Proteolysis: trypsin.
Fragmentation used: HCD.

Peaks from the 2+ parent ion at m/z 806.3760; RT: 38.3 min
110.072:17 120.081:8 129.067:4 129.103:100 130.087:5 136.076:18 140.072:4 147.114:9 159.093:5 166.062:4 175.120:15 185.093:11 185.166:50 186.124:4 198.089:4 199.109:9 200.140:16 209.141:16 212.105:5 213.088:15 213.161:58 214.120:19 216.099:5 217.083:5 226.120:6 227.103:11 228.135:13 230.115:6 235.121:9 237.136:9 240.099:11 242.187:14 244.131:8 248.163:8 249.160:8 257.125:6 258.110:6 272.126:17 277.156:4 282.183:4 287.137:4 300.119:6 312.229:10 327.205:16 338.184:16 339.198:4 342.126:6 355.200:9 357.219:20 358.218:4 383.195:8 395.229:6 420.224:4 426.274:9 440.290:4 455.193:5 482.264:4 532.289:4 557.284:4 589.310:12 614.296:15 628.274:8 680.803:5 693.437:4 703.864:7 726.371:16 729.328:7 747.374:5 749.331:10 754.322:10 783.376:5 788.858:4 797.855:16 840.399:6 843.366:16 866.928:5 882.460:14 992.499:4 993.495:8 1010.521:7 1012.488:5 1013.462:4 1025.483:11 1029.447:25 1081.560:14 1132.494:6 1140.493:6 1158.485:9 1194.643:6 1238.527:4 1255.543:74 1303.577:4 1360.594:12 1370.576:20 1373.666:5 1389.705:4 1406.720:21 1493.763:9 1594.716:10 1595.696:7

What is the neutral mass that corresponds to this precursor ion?
1610.737 Da, which is the difference m/z − 1.00728 multiplied by 2.

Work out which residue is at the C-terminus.
R, that is, arginine.

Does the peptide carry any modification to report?
Negative.

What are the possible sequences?
LKDPEWNDFEYR
Chance of being right: 0.99
Also possible: none

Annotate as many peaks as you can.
[(120.081, "immonium F"), (136.076, "immonium Y"), (159.093, "immonium W"), (175.120, "y1"), (242.187, "b2"), (338.184, "y2"), (357.219, "b3"), (614.296, "y4"), (628.274, "y9++"), (729.328, "y5"), (843.366, "y6"), (1029.447, "y7"), (1158.485, "y8"), (1238.527, "y9-NH3"), (1255.543, "y9"), (1370.576, "y10")]